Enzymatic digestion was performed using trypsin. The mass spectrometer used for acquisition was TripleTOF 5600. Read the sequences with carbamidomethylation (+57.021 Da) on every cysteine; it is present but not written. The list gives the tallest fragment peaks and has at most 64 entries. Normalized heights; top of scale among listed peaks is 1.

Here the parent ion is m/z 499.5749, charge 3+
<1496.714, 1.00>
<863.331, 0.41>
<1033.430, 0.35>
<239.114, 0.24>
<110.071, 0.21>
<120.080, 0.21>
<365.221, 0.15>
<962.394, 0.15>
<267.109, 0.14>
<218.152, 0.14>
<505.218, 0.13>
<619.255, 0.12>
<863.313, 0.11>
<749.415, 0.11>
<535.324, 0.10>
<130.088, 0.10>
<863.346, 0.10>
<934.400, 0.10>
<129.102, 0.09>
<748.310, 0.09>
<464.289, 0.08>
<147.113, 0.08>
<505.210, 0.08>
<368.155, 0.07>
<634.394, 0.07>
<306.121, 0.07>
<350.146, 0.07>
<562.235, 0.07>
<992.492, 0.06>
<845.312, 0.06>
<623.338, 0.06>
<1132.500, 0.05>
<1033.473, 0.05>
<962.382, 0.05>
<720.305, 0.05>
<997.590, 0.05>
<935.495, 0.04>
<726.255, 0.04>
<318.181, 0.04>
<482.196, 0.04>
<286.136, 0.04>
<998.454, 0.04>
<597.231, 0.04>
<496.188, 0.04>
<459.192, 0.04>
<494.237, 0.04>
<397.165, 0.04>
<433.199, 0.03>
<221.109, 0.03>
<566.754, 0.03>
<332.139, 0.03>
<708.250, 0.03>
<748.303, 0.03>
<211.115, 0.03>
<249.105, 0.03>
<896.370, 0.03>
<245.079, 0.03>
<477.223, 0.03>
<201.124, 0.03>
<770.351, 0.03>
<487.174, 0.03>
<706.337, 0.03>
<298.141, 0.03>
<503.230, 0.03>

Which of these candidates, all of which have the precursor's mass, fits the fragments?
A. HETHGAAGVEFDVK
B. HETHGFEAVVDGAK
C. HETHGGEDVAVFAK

Final answer: C, HETHGGEDVAVFAK. Counting the matched b and y ions gives 7 for A, 8 for B and 20 for C.

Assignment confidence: 0.99
Annotated peaks:
| m/z | ion |
|---|---|
| 147.11 | y1 +K |
| 218.15 | y2 +A |
| 365.22 | y3 +F |
| 464.29 | y4 +V |
| 535.32 | y5 +A |
| 634.39 | y6 +V |
| 749.42 | y7 +D |
| 935.50 | y9 +GE |
| 992.49 | y10 +G |
| 267.11 | b2 +HE |
| 368.16 | b3 +T |
| 505.22 | b4 +H |
| 562.24 | b5 +G |
| 619.26 | b6 +G |
| 748.30 | b7 +E |
| 863.33 | b8 +D |
| 962.39 | b9 +V |
| 1033.43 | b10 +A |
| 1132.50 | b11 +V |
| 566.75 | b11(2+) |
| 129.10 | y1-H2O |
| 130.09 | y1-NH3 |
| 201.12 | y2-NH3 |
| 350.15 | b3-H2O |
| 845.31 | b8-H2O |
| 239.11 | a2 |
| 477.22 | a4 |
| 720.31 | a7 |
| 934.40 | a9 |
| 1496.71 | prec |
| 245.08 | internal-ED |
| 318.18 | internal-AVF |
| 110.07 | imm(H) |
| 120.08 | imm(F) |